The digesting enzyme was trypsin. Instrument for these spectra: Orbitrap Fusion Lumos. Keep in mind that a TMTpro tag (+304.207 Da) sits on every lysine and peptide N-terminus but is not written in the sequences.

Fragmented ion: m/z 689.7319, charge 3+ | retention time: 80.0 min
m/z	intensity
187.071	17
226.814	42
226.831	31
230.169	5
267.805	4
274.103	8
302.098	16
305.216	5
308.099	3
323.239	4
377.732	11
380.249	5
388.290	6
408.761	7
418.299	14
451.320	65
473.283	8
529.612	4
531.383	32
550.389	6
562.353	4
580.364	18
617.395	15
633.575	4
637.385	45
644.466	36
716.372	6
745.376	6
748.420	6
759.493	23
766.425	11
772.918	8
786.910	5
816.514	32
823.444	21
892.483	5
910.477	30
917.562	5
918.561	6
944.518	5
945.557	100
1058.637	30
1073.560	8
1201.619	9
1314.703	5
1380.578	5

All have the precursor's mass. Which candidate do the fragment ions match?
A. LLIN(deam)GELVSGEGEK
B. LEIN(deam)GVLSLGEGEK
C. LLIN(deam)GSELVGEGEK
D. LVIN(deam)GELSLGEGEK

Answer: A
Matched b and y ion counts: 13 for A, 6 for B, 10 for C and 6 for D.

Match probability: 99%
Ions assigned: 187.07 int(GE); 274.10 int(SGE); 302.10 int(N(deam)GE); 305.22 cleaved tag; 418.30 b1; 451.32 y1; 531.38 b2; 562.35 y2-H2O; 580.36 y2; 637.39 y3; 644.47 b3; 748.42 y4-H2O; 759.49 b4; 766.43 y4; 816.51 b5; 823.44 y5; 910.48 y6; 917.56 a6; 945.56 b6; 1058.64 b7